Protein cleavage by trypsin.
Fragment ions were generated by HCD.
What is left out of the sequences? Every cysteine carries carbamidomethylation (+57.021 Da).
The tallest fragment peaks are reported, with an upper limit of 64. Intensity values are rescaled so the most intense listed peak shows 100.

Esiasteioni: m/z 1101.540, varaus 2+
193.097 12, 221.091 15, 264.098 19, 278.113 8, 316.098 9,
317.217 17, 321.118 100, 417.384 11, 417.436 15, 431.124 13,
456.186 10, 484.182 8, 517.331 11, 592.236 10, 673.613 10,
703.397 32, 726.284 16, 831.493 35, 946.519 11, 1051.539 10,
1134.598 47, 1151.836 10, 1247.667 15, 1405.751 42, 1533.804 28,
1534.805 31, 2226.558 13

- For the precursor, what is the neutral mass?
  The neutral mass is 2201.065 Da, from (m/z − 1.00728) × 2.

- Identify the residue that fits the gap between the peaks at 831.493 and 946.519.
  Peak-to-peak difference 115.026; matches aspartate (D), residue mass 115.027.

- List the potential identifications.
  1. [+43.0058]-GYGYGQGAGTLSTDKGESLGIK [99%]

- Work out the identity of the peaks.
  y3 at 317.217 | y5 at 517.331 | y7 at 703.397 | y8 at 831.493 | y9 at 946.519 | y11 at 1134.598 | y14 at 1405.751 | y16 at 1533.804 | b2 at 264.098 | b3 at 321.118 | b4 at 484.182 | b7 at 726.284 | a4 at 456.186 | internal YG-CO at 193.097 | internal YG at 221.091 | internal GYG at 278.113 | y16 isotope at 1534.805

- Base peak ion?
  You are looking at b3 at m/z 321.118, which corresponds to the first 3 residues (GYG), charge 1+.

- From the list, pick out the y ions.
  y3, y5, y7, y8, y9, y11, y14 and y16.

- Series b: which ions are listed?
  b2, b3, b4 and b7.